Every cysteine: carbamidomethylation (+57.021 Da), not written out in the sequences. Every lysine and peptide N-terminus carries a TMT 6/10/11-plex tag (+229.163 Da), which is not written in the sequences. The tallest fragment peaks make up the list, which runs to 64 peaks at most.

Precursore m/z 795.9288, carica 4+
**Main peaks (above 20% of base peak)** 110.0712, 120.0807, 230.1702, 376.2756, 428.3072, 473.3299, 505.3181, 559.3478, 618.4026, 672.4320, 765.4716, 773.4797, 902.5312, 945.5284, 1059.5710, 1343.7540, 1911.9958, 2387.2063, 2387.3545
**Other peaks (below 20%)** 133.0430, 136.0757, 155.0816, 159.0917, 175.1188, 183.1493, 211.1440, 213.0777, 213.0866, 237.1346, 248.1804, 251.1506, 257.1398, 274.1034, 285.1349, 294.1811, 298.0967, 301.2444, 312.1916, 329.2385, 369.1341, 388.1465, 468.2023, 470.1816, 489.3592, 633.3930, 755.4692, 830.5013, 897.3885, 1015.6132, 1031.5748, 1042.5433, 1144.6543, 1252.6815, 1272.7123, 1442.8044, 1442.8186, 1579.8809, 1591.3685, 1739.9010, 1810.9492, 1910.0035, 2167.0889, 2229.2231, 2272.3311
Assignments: 376.2756 -> y1; 505.3181 -> y2; 618.4026 -> y3; 765.4716 -> y4; 902.5312 -> y5; 1015.6132 -> y6; 1144.6543 -> y7; 1272.7123 -> y8; 1343.7540 -> y9; 1442.8186 -> y10; 1579.8809 -> y11; 1739.9010 -> y12; 1810.9492 -> y13; 1911.9958 -> y14; 329.2385 -> b1; 428.3072 -> b2; 559.3478 -> b3; 672.4320 -> b4; 773.4797 -> b5; 830.5013 -> b6; 945.5284 -> b7; 1059.5710 -> b8; 755.4692 -> b5-H2O; 1042.5433 -> b8-NH3; 1252.6815 -> b10-NH3; 301.2444 -> a1; 1031.5748 -> a8; 183.1493 -> internal-PL-CO; 211.1440 -> internal-PL; 237.1346 -> internal-HV; 251.1506 -> internal-LH; 257.1398 -> internal-HF-CO; 274.1034 -> internal-TGD; 285.1349 -> internal-HF; 294.1811 -> internal-PLT-H2O; 298.0967 -> internal-CH; 312.1916 -> internal-PLT; 369.1341 -> internal-ACH; 388.1465 -> internal-TGDN; 468.2023 -> internal-ACHV; 470.1816 -> internal-TACH; 110.0712 -> imm. H; 120.0807 -> imm. F; 133.0430 -> imm. C(cam); 230.1702 -> whole tag
Peptide: VVMITGDNPLTACHVAQELHFIEK - high, 99%
Elemental formula: C136[13C]8H232N34[15N]2O40S2; Theoretical neutral mass: 3179.6877 Da; Explained intensity: 81%; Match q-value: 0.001; From protein: Endoplasmic reticulum transmembrane helix translocase (ATP13A1, Q9HD20); Taxon: Homo sapiens; Measured neutral mass: 3179.686 Da; Order not shown by the fragments: P9-L10

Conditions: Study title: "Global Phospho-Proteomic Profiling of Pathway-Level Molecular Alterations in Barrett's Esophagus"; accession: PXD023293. Sample origin: Homo sapiens. Recorded for this sample: material: esophageal biopsy; multiplexed: Barrett's esophagus, paired adjacent normal and non-Barrett's control biopsies. The sample was digested using trypsin. Which instrument? Q Exactive HF-X. These are deconvoluted peaks, so an ion of higher charge, the precursor included, can appear at its 1+ m/z.